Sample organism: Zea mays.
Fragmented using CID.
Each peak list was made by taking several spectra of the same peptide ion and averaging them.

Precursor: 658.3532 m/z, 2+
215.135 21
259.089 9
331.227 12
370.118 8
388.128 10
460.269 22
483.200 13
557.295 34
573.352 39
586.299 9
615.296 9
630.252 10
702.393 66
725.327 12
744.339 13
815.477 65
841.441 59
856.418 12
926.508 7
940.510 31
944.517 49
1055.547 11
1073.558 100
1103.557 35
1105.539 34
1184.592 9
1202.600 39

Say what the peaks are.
[(215.135, "a2"), (259.089, "internal EE"), (331.227, "y3"), (370.118, "internal EEE-H2O"), (388.128, "internal EEE"), (460.269, "y4"), (483.200, "b4-H2O"), (573.352, "y5"), (702.393, "y6"), (725.327, "b6-H2O"), (815.477, "y7"), (856.418, "b7"), (926.508, "y8-H2O"), (944.517, "y8"), (1055.547, "y9-H2O"), (1073.558, "y9"), (1184.592, "y10-H2O"), (1202.600, "y10")]

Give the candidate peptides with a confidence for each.
- IEEELELEIAK - confident, 99%

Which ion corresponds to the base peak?
Assignment for m/z 1073.558: y9, i.e. the last 9 residues (EELELEIAK), charge 1+.

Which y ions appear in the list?
y3, y4, y5, y6, y7, y8, y9 and y10.

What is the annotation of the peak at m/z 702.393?
Ion: y6. m/z: 702.393. Corresponds to the last 6 residues (ELEIAK), charge 1+.

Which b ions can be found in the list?
b7.